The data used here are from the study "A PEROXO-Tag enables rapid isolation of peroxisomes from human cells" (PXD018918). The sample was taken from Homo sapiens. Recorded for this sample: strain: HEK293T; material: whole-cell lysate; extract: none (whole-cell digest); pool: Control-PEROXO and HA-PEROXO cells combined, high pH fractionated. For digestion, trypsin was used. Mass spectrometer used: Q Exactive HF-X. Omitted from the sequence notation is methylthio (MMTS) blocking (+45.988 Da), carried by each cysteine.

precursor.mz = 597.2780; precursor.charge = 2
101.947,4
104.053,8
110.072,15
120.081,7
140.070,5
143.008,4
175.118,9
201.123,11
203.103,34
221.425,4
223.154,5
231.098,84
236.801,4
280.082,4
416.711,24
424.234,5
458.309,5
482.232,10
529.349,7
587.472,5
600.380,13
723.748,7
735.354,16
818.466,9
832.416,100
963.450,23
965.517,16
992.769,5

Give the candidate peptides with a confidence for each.
1) TEMPCQALVR: 99%

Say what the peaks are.
| m/z | ion |
|---|---|
| 104.05 | imm. M |
| 175.12 | y1 |
| 203.10 | a2 |
| 231.10 | b2 |
| 416.71 | y7 2+ |
| 458.31 | y4 |
| 482.23 | y8 2+ |
| 735.35 | y6 |
| 832.42 | y7 |
| 963.45 | y8 |

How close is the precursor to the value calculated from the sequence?
Expected m/z 597.2774; deviation +1.0 ppm.

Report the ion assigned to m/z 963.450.
m/z 963.450 is due to y8, that is, the last 8 residues (MPCQALVR), charge 1+.

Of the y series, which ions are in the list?
y1, y4, y6, y7 and y8.